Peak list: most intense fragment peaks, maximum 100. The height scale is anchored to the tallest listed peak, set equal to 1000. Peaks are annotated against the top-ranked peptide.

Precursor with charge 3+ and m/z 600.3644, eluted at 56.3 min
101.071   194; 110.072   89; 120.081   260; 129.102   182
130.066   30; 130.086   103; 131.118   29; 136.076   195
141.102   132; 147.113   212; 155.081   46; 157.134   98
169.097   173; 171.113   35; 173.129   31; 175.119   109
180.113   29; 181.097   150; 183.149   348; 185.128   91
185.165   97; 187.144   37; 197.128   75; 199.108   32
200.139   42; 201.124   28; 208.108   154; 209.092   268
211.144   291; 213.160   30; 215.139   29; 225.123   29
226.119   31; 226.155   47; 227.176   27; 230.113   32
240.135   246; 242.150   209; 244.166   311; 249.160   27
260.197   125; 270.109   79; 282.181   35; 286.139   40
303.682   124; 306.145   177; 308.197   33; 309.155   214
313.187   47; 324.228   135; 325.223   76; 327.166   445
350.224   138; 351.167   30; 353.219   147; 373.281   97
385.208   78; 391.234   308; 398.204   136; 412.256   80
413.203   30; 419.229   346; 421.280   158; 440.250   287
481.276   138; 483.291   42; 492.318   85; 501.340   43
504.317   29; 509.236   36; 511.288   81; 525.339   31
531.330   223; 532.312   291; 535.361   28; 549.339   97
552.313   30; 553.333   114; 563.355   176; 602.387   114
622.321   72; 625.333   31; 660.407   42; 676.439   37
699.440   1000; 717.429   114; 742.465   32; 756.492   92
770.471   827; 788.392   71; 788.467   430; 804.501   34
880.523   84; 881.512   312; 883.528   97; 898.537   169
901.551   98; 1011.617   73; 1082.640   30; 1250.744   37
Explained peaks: y1 147.11 | y2 260.20 | y3 373.28 | y3++ 187.14 | y4 501.34 | y5 602.39 | y6 699.44 | y6++ 350.22 | y7 770.47 | y8 898.54 | y9 1011.62 | y12 1250.74 | b2 226.12 | b5 549.34 | b7 717.43 | b8 788.47 | b9 901.55 | y1-H2O 129.10 | y1-NH3 130.09 | y8-H2O 880.52 | y8-NH3 881.51 | b2-H2O 208.11 | b2-NH3 209.09 | b3-NH3 306.15 | b4-NH3 419.23 | b5-H2O 531.33 | b5-NH3 532.31 | a1 101.07 | internal-PA-CO 141.10 | internal-AL-CO 157.13 | internal-PA 169.10 | internal-PT-CO 171.11 | internal-PT-H2O 181.10 | internal-PL-CO 183.15 | internal-AL 185.13 | internal-PT 199.11 | internal-PL 211.14 | internal-LL 227.18 | internal-TQ 230.11 | internal-PAA 240.14 | internal-LQ 242.15 | internal-LPA 282.18 | internal-PPL 308.20 | internal-PTQ-H2O 309.16 | internal-ALQ 313.19 | internal-PLL 324.23 | internal-PTQ 327.17 | internal-LPAA 353.22 | internal-QAPT 398.20 | internal-PPLL 421.28 | internal-PTQI 440.25 | internal-PAALQ 481.28 | internal-PLLPA 492.32 | internal-PAALQA 552.31 | internal-PTQIL 553.33 | internal-PLLPAA 563.36
Best candidate: QPPLLPAALQAPTQILK (99%)
Mods: none; Chemical formula: C84H143N21O22; Theoretical neutral mass: 1798.0717 Da; Intensity explained: 76%; Bonds covered: 12 of 16; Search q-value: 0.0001; Species: Homo sapiens; Observed mass: 1798.071 Da

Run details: Sample details: material: SDS-PAGE gel band of immunoprecipitate; treatment: immunoprecipitation with monoclonal antibody; extract: antibody pull-down, in-gel digest. The proteins underwent trypsin digestion. Peptide fragmentation: HCD.